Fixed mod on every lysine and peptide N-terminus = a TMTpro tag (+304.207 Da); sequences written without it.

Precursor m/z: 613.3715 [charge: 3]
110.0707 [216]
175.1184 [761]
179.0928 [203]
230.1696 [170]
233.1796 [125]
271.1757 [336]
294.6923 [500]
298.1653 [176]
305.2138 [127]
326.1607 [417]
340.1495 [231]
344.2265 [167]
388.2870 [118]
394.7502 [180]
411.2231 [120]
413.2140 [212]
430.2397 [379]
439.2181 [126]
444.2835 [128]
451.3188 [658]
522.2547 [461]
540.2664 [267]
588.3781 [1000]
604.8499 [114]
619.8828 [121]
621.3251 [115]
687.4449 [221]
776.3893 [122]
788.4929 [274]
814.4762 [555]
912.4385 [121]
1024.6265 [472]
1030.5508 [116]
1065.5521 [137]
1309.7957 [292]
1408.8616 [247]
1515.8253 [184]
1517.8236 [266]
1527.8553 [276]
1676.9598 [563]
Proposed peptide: AKTDLTAVPASR
How sure: 99%
Not ruled out: none
Chemical formula: C68[13C]14H142N18[15N]4O24
Error: +0.5 ppm
Matched intensity: 29%
Protein: Isovaleryl-CoA dehydrogenase, mitochondrial (Ivd, Q9JHI5)
Species: Mus musculus
Neutral mass: 1837.093 Da
Termini: one end was not made by the enzyme
Annotation:
  175.1184 y1
  430.2397 y4
  814.4762 y8
  1030.5508 y10
  1024.6265 b4
  619.8828 b6++
  1309.7957 b7
  1408.8616 b8
  413.2140 y4-NH3
  305.2138 intact tag

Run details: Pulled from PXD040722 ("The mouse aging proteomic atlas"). Sample source (organism): Mus musculus. Proteomic atlas of aging across eight mouse tissues (aorta, brain, heart, kidney, liver, lung, gastrocnemius muscle, abdominal skin) from male mice aged 6, 15, 24 and 30 months, with 4 biological replicates per age. Whole-tissue lysates and, for five tissues, a low-soluble protein-enriched fraction were analysed with TMT16plex labelling, so each multiplexed run combines all ages. Sample conditions: strain: C57BL/6J; genotype: wild type; mixed in run: ages 6, 15, 24 and 30 months. The protease used was trypsin. Instrument of acquisition: Orbitrap Fusion Lumos.